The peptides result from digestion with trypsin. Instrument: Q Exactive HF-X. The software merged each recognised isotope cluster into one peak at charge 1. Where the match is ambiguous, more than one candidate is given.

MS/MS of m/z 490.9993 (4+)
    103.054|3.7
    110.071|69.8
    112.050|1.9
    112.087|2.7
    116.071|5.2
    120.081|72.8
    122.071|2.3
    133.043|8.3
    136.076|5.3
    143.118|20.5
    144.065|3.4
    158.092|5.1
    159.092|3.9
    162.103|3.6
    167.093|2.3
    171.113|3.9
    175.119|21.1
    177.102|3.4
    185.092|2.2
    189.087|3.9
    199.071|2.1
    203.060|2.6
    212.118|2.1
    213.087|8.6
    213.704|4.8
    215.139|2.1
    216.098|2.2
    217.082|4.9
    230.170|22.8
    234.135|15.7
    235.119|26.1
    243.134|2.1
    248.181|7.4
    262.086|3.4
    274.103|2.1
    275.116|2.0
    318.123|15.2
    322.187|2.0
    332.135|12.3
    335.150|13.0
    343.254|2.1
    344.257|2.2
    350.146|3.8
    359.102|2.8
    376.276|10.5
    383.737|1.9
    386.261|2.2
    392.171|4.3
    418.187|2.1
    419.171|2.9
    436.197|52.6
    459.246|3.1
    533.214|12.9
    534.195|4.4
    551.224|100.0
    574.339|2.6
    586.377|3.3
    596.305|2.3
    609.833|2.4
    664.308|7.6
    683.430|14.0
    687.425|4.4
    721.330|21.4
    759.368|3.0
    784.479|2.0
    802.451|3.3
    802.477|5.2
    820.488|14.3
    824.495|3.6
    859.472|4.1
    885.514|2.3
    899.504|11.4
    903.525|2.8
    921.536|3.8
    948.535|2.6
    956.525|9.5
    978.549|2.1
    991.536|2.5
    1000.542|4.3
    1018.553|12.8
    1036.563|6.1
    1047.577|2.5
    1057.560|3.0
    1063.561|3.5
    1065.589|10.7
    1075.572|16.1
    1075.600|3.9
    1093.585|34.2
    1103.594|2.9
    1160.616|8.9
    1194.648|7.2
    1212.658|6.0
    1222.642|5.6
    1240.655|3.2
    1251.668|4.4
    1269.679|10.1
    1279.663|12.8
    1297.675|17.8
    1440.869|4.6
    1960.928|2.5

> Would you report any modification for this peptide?
Yes. On the peptide: a TMT 6/10/11-plex tag on K5 and carbamidomethylation on C14.

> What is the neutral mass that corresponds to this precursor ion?
With 1.00728 as the proton mass, (m/z − 1.00728) × 4 = 1959.968 Da.

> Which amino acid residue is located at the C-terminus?
That is arginine (R).

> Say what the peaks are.
175.119 [y1 +R]; 335.150 [y2 +C[Carbamidomethyl]]; 436.197 [y3 +T]; 551.224 [y4 +D]; 664.308 [y5 +I]; 721.330 [y6 +G]; 235.119 [b2 +HP]; 350.146 [b3 +D]; 820.488 [b5 +LK[TMT6plex]]; 921.536 [b6 +T]; 1036.563 [b7 +D]; 1093.585 [b8 +G]; 1240.655 [b9 +F]; 1297.675 [b10 +G]; 158.092 [y1-NH3]; 318.123 [y2-NH3]; 418.187 [y3-H2O]; 419.171 [y3-NH3]; 533.214 [y4-H2O]; 534.195 [y4-NH3]; 332.135 [b3-H2O]; 802.477 [b5-H2O]; 903.525 [b6-H2O]; 1018.553 [b7-H2O]; 1075.572 [b8-H2O]; 1222.642 [b9-H2O]; 1279.663 [b10-H2O]; 1065.589 [a8]; 1212.658 [a9]; 1269.679 [a10]; 143.118 [internal-GI-CO]; 171.113 [internal-GI]; 185.092 [internal-PD-CO]; 189.087 [internal-TD-CO]; 199.071 [internal-TD-H2O]; 213.087 [internal-PD]; 217.082 [internal-TD]; 262.086 [internal-TC[Carbamidomethyl]]; 274.103 [internal-TDG]; 574.339 [internal-K[TMT6plex]TD]; 586.377 [internal-DLK[TMT6plex]]; 683.430 [internal-PDLK[TMT6plex]]; 687.425 [internal-DLK[TMT6plex]T]; 784.479 [internal-PDLK[TMT6plex]T]; 899.504 [internal-PDLK[TMT6plex]TD]; 110.071 [Imm-H]; 112.087 [Imm-R-NH3]; 120.081 [Imm-F]; 133.043 [Imm-C(cam)]; 230.170 [intact tag]

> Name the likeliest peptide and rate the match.
HPDLK[TMT6plex]TDGFGIDTC[Carbamidomethyl]R (99%)

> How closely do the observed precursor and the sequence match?
m/z (calc) = 490.9992; error = +0.3 ppm.

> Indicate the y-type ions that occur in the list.
y1, y2, y3, y4, y5 and y6.